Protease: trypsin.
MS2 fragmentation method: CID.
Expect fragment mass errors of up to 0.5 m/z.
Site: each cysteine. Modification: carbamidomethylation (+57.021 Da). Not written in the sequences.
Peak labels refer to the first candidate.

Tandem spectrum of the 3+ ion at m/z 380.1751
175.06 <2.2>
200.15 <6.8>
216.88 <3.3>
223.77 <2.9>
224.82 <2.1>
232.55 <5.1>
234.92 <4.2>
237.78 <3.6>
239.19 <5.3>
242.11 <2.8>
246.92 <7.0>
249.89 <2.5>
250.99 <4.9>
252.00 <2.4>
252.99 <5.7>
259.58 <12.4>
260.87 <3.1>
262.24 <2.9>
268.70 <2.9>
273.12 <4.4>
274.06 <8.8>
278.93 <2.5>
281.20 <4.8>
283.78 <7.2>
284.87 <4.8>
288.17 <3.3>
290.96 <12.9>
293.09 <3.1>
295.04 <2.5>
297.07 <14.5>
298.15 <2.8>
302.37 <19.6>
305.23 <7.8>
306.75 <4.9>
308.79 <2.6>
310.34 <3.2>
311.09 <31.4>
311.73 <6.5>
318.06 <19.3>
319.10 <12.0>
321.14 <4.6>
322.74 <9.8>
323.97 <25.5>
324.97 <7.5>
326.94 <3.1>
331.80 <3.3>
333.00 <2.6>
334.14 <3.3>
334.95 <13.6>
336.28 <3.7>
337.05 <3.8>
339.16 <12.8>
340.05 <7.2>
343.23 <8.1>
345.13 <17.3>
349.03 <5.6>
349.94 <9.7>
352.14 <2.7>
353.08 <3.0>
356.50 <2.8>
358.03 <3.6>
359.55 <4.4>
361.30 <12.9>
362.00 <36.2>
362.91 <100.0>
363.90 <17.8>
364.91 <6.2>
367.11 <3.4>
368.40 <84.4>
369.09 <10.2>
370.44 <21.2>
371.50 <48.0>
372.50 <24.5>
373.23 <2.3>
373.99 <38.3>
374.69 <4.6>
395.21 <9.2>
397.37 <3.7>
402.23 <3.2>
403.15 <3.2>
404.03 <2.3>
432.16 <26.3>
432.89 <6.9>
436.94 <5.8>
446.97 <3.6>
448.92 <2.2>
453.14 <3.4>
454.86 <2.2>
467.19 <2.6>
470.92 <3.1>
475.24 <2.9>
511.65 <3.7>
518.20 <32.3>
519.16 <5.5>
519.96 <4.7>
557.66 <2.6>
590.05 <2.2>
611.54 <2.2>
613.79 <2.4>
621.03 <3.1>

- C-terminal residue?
  Arginine, R.

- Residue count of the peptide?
  10 residues.

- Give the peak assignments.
  y(4)++ 259.58, y(2)+ 274.06, b(6)-H2O++ 302.37, b(6)++ 311.09, b(3)+ or y(5)++ 323.97, b(7)++ 368.40, b(4)+ 395.21, y(4)+ 518.20, y(4)+ 13C 519.16

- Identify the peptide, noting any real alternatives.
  {"EHGAPEDEVR": "good"}